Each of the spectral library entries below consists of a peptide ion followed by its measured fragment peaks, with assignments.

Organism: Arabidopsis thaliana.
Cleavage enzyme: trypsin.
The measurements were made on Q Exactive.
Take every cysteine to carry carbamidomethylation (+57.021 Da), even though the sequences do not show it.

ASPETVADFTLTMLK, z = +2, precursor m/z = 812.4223
427.228 1025
492.285 1149 "y4"
497.235 682
500.620 648
602.964 633
679.802 688
724.374 1659 "y13-H2O++"
733.386 3532 "y13++"
842.387 890
853.481 1435 "y7"
968.521 2436 "y8"
1039.554 9999 "y9"
1138.625 1842 "y10"
1239.665 7133 "y11"
1322.948 1368
1342.936 1437
1368.707 1501 "y12"
1523.809 2257
1541.544 1562
1575.932 1899
1615.967 2001
Reliability: 99%